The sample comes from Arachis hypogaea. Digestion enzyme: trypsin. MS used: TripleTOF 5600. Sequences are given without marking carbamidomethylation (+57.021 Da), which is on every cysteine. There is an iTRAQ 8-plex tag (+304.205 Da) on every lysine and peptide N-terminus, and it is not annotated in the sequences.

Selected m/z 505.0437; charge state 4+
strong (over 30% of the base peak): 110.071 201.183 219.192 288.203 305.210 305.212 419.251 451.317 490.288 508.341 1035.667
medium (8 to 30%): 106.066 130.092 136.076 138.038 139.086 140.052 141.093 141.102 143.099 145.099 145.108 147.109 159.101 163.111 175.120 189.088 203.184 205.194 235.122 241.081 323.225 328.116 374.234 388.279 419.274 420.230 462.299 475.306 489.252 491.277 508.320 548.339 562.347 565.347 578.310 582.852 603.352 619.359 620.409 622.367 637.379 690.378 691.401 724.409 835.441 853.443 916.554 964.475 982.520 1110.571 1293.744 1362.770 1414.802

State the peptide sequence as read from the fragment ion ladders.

The uncharged mass of the precursor at m/z 505.0437 (4+) is 2016.146 Da.

y ladder from the C-terminus, baseline water + proton = 19.018:
y1 451.317: +432.299 = K(+304.21)
y2 508.341: +57.024 = G
y3 637.379: +129.038 = E
y4 724.409: +87.030 = S
y5 853.443: +129.034 = E
y7 1414.802: +561.359 = tentatively E + K(+304.21), order unknown
Going from the last y ion to the whole peptide (MH+): 602.35 = a gap (residues unknown)

Here is the b series, read from the N-terminus and starting from a proton (1.007):
b1 419.251: +418.244 = N with the terminal +304.21
b2 490.288: +71.037 = A
b4 1035.667: +545.379 = tentatively K(+304.21) + L/I, order unknown
b6 1293.744: +258.077 = maybe E + E

From b 490.288, y 1414.802 and the neutral mass: 113.07 = L/I
From b 1035.667, y 1414.802 and the neutral mass: 432.31 = K(+304.21)
From b 1035.667, y 853.443 and the neutral mass: 129.05 = E

NAIKEESEGK is the matched peptide, and its calculated mass is 2016.162 Da. The mass differences alone cannot distinguish L from I.

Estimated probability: 0.99
Fragment matches:
y1	451.317
y2	508.341
y3	637.379
y4	724.409
y5	853.443
y7	1414.802
b1	419.251
b2	490.288
b4	1035.667
b5^2+	582.852
b6	1293.744
y3-18	619.359
y5-18	835.441
y6-18	964.475
b7-18	1362.770
a2	462.299
whole tag	305.210